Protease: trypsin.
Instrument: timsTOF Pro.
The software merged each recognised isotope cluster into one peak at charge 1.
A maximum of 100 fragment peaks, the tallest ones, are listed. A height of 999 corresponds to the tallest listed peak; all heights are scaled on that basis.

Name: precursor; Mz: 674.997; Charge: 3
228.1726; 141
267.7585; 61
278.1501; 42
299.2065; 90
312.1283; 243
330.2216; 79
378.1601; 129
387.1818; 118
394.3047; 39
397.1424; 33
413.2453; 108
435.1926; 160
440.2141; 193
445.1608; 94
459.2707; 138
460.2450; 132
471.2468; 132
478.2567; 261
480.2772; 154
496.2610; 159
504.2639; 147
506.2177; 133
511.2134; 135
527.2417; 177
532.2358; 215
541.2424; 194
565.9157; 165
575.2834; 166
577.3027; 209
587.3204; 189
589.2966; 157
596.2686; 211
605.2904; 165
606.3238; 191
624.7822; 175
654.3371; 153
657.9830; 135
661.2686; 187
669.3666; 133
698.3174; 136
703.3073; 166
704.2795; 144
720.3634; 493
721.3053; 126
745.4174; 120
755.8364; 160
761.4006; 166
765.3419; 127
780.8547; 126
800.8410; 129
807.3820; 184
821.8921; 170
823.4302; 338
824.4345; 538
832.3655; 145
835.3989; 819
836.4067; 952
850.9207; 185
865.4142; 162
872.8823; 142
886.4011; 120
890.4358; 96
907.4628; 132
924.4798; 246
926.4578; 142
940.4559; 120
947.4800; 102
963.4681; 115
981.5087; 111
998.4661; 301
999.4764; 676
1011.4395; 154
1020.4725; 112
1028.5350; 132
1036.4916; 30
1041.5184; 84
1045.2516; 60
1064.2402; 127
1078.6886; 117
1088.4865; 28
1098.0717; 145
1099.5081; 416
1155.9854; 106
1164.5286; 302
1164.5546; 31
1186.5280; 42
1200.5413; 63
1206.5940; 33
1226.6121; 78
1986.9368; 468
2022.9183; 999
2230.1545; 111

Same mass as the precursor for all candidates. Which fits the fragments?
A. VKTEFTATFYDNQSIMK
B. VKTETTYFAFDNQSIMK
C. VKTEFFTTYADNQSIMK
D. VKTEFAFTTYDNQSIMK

Answer: D
Matched b and y ions: 6 for A, 7 for B, 5 for C and 10 for D.

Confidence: 0.99
What each peak is: 228.1726 [b2], 278.1501 [y2], 504.2639 [b9-H2O^2], 541.2424 [y9-H2O^2], 587.3204 [b5-H2O], 589.2966 [y5-NH3], 606.3238 [y5], 720.3634 [y6], 823.4302 [b7], 835.3989 [y7], 907.4628 [b8-NH3], 924.4798 [b8], 998.4661 [y8], 1099.5081 [y9], 1200.5413 [y10]